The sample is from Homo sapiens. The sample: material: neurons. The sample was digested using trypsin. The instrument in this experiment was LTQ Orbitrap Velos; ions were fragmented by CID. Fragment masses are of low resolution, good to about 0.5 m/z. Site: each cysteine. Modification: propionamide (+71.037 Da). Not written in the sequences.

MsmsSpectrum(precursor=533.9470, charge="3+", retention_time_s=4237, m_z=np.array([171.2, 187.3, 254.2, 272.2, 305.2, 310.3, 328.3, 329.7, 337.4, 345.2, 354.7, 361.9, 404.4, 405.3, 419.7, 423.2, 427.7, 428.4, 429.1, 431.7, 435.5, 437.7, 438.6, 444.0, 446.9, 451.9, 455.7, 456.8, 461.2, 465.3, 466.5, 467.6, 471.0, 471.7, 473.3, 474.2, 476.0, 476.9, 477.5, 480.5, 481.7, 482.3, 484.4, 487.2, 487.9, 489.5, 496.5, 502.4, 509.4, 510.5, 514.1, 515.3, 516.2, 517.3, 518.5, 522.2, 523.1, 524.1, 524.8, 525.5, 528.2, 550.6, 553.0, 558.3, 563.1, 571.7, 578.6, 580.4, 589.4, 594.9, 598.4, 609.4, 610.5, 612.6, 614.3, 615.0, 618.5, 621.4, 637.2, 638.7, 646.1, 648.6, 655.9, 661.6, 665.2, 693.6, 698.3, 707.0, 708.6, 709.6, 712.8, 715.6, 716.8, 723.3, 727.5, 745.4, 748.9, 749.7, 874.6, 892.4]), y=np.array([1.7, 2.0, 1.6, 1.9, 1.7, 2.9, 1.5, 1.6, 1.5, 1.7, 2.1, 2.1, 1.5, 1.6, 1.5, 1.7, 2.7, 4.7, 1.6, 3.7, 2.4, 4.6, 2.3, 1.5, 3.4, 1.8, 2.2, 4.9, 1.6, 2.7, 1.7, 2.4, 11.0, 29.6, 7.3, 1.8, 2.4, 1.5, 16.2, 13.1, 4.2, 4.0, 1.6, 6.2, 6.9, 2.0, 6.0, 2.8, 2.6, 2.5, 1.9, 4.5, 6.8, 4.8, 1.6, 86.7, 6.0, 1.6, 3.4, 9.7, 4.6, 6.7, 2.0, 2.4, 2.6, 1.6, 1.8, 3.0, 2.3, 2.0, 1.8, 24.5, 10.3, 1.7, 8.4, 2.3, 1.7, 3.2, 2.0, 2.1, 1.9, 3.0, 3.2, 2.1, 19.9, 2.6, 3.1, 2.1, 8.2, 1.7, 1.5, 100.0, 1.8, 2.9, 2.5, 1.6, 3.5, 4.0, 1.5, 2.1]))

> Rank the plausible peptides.
GLTTEDKFVEGLYK
Certainty: 0.99

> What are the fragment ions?
715.6 = y12++, 471.7 = y12-H2O+++ or y12-NH3+++, 609.4 = y5, 665.2 = y11++, 477.5 = y12+++, 480.5 = y4, 610.5 = y5 isotope, 614.3 = y10++, 708.6 = y6, 428.4 = y7++, 481.7 = y4 isotope, 310.3 = y2, 502.4 = b5, 892.4 = b8, 709.6 = y6 isotope